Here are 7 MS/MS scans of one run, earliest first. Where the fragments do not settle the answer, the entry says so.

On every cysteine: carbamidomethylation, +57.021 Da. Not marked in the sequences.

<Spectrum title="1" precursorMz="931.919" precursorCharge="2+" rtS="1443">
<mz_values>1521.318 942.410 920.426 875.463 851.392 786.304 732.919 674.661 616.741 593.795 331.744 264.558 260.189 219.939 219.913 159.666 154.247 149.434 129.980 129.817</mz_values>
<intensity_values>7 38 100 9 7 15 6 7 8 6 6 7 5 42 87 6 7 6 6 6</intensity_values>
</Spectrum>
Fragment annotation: none
First choice: unidentified

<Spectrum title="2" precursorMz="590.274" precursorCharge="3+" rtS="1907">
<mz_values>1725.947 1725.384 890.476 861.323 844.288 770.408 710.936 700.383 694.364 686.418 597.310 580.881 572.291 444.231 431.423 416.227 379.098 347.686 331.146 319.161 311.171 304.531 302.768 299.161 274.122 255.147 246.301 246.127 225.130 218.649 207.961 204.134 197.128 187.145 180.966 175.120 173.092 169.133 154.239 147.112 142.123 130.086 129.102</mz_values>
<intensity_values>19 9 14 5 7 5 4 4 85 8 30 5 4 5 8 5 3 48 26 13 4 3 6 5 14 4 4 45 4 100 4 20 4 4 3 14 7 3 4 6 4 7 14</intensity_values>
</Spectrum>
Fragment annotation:
mz,ion
173.09,a2
175.12,y1
299.16,y5^2
347.69,y6^2
597.31,y5
694.36,y6
861.32,b9-18
890.48,y8
First choice: EASSNSSDTPVPPSTHR 90%
Mods: none
Chemical formula: C71H113N23O30
Theoretical neutral mass: 1767.8024 Da
Protein's organism: Drosophila melanogaster
Stretches of unproven order: E1-T9, P10-V11, P13-H16

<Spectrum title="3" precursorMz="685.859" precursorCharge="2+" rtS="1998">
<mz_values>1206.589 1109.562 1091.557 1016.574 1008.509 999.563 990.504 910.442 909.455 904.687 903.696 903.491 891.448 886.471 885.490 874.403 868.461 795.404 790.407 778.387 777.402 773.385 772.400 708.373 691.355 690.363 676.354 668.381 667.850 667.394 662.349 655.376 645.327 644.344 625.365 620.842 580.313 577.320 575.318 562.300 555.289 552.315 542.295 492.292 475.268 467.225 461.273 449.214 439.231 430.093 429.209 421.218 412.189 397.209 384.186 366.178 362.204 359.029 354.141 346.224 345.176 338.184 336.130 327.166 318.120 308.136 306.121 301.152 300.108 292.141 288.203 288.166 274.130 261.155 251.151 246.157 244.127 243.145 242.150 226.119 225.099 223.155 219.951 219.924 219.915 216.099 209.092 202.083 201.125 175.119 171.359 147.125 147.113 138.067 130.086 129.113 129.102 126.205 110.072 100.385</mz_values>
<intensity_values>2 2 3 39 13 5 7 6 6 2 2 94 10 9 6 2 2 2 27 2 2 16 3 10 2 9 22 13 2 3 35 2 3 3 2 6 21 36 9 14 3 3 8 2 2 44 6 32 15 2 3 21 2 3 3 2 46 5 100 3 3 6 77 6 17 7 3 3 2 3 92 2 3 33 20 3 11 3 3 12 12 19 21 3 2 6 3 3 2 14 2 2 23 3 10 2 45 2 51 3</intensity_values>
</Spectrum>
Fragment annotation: none
First choice: unknown
Some peaks fit a peptide that may have been co-isolated: ESHILQSNVTNK (2+, m/z 685.36): y1 147.11, y2 261.16, b3 354.14, y3 362.20, y4 461.27, b4 467.23, y5 575.32, b5 580.31, y6 662.35, y7 790.41, b7 795.40, y8 903.49, b9 1008.51, y9 1016.57, b10 1109.56

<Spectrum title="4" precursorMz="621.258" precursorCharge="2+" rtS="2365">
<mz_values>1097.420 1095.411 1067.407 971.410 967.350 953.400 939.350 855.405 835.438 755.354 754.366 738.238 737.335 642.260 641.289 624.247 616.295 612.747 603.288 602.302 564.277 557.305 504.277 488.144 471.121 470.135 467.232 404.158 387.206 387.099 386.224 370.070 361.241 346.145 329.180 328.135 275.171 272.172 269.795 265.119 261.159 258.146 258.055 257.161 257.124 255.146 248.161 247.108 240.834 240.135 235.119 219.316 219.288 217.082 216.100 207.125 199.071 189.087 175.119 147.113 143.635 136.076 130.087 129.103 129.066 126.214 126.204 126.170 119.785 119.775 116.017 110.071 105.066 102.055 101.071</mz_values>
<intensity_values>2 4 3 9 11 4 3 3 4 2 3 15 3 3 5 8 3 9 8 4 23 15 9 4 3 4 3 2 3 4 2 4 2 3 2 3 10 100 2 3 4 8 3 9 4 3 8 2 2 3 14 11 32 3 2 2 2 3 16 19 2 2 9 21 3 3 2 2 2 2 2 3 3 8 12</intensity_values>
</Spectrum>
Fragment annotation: none
First choice: none found

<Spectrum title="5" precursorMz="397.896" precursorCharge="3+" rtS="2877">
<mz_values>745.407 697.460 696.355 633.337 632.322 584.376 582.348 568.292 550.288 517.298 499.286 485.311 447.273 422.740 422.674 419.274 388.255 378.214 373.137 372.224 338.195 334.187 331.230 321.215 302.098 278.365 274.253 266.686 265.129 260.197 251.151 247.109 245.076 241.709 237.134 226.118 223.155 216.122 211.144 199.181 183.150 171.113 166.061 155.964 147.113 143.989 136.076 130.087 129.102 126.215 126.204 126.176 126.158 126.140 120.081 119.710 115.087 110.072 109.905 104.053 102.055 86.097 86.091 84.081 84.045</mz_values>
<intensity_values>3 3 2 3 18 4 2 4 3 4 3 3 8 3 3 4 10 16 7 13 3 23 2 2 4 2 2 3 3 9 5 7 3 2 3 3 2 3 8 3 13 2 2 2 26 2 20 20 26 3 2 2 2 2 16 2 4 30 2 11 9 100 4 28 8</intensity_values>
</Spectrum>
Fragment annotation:
mz,ion
84.05,immonium E-18
84.08,immonium K-17
86.10,immonium L/I
102.06,immonium E
110.07,immonium H
129.10,y1-18
130.09,y1-17
147.11,y1
223.16,HL-28 internal
237.13,VH internal
245.08,DE internal
251.15,HL internal
260.20,y2
302.10,DEG internal
331.23,y3
334.19,b3
338.20,b6^2
373.14,DEGA internal
388.26,y4
419.27,a4
447.27,b4
499.29,y5-18
517.30,y5
632.32,y6
745.41,y7
First choice: PVHLLDEGALK 90%
Mods: none
Chemical formula: C54H90N14O16
Theoretical neutral mass: 1190.6659 Da
Stretches of unproven order: P1-H3

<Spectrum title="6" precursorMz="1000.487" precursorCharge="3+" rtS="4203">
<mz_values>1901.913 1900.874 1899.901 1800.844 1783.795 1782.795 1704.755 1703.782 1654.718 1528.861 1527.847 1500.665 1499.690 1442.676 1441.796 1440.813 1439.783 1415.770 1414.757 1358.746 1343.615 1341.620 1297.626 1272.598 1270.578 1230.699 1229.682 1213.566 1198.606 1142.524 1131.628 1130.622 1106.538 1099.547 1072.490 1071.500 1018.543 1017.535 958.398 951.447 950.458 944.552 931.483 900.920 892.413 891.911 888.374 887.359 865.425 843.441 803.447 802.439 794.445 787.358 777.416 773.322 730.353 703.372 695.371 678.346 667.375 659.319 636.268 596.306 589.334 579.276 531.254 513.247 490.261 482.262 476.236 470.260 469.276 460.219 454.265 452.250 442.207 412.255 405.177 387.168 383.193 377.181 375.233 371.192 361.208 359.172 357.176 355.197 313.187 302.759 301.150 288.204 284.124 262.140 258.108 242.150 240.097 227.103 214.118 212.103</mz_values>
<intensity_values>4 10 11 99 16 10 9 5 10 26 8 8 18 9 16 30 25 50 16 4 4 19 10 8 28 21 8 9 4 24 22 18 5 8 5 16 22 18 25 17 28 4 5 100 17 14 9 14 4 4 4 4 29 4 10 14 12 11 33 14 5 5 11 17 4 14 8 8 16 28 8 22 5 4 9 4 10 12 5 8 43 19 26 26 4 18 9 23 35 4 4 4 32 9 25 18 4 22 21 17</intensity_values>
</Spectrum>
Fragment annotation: none
First choice: unknown
Some peaks fit a peptide that may have been co-isolated: EAGFPEGVVNVVPGFGTAGAALANHCDVDK (3+, m/z 1000.15): b3 258.11, y2 262.14, y3 361.21, b4 405.18, y4 476.24, y5 636.27, y6 773.32, b8 787.36, b11 1099.55, y10 1142.52, b12 1198.61, y11 1213.57, y12 1270.58, y13 1341.62, y14 1442.68, y15 1499.69, y17 1703.78, y18 1800.84, y19 1899.90

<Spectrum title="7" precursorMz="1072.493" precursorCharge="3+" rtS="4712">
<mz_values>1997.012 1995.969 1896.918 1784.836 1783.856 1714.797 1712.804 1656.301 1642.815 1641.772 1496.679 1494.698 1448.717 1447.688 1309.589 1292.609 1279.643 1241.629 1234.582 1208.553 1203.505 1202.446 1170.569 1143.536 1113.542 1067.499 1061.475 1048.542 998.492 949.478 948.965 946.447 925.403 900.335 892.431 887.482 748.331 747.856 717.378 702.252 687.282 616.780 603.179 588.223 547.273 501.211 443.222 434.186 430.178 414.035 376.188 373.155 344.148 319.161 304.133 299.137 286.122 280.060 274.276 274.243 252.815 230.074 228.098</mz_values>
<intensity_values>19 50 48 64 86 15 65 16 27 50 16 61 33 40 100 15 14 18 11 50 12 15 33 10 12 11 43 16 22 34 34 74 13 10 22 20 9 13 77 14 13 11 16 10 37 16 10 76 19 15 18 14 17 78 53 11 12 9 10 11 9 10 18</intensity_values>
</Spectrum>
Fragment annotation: none
First choice: unassigned

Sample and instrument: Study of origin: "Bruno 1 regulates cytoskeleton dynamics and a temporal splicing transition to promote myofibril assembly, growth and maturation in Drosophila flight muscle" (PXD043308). The sample under study is from Drosophila melanogaster. Conditions of this sample: material: flight muscle. Protease used: trypsin. Fragmentation: HCD; instrument: Q Exactive HF.